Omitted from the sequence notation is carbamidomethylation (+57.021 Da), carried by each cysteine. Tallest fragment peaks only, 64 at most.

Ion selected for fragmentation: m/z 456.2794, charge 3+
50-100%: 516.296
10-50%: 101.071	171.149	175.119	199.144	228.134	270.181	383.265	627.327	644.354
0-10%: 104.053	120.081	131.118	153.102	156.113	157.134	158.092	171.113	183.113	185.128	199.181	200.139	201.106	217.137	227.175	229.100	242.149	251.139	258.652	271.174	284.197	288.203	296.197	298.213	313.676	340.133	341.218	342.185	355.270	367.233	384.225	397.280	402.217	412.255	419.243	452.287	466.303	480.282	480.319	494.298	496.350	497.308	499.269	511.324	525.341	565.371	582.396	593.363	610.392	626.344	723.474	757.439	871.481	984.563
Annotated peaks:
175.12 y1
288.20 y2
419.24 y3
516.30 y4
258.65 y4²⁺
644.35 y5
757.44 y6
871.48 y7
984.56 y8
199.14 b2
270.18 b3
383.27 b4
496.35 b5
610.39 b6
723.47 b7
158.09 y1-NH3
271.17 y2-NH3
402.22 y3-NH3
499.27 y4-NH3
627.33 y5-NH3
593.36 b6-NH3
171.15 a2
355.27 a4
582.40 a6
157.13 int(AL-CO)
171.11 int(VA)
185.13 int(AL)
199.18 int(LL-CO)
200.14 int(LN-CO)
201.11 int(PM-CO)
227.18 int(LL)
228.13 int(LN)
229.10 int(PM)
242.15 int(IQ)
284.20 int(VAL)
298.21 int(ALL)
341.22 int(LLN)
342.19 int(PML)
397.28 int(VALL)
412.26 int(ALLN)
101.07 Imm-Q
104.05 Imm-M
Candidate: VVALLNIQPMLR 0.99
Mods: none | Elemental formula: C62H111N17O15S | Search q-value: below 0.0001 | Precursor neutral mass: 1365.816 Da

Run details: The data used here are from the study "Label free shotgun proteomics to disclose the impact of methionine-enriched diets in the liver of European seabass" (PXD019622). Sampled organism(s): Dicentrarchus labrax. The sample: material: liver; time: 85 days of feeding. The digestion used trypsin. Spectra from Q Exactive.